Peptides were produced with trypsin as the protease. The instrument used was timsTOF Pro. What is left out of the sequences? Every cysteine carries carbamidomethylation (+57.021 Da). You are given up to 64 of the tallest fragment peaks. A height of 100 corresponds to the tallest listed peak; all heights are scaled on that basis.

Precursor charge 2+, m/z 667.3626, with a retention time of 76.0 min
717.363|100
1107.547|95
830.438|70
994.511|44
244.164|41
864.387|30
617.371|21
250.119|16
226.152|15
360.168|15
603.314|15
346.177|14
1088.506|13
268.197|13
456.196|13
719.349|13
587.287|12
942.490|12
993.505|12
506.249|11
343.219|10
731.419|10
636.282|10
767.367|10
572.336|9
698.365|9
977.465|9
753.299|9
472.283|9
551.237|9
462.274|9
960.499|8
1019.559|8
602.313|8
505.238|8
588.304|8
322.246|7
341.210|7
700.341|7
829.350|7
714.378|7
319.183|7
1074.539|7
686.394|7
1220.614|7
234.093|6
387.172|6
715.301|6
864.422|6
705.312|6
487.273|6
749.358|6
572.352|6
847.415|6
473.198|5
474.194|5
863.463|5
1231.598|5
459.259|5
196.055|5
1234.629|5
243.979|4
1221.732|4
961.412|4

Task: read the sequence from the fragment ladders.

Given a precursor m/z of 667.3626 and a charge of 2+, the neutral mass equals 1332.711 Da.

y fragments, read from the C-terminus, starting with one water and one proton (19.018):
y2 244.164: +225.146 = a gap (could be K + P, in either order)
y4 472.283: +228.119 = a gap (could be D + L/I, or E + V, in either order)
y5 603.314: +131.031 = M
y6 717.363: +114.049 = N
y7 830.438: +113.075 = L/I
y8 993.505: +163.067 = Y
y9 1107.547: +114.042 = N
y10 1220.614: +113.067 = L/I
Difference between MH+ and the last y ion: 113.10 = L/I

b ions read from the N-terminal end; the starting point is a proton (1.007):
b 617.371: +616.364 = an unresolved gap
b 731.419: +114.048 = N

Putting the steps together: LLNYLNM[228.119 Da][225.146 Da]. This is not a full sequence. Read L as L or I.

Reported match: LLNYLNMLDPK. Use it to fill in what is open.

Gap 228.119 -> LD (228.111)
Gap 225.146 -> PK (225.148)
Total: 1332.711 Da calculated, 1332.711 Da from the precursor.

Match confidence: 99%
Marked peaks: y2 244.164; y4 472.283; y5 603.314; y6 717.363; y7 830.438; y8 993.505; y9 1107.547; y10 1220.614; b5 617.371; b6 731.419; y2-H2O 226.152; y6-NH3 700.341; y10-NH3^2 602.313; b6-NH3 714.378; internal NYLN 505.238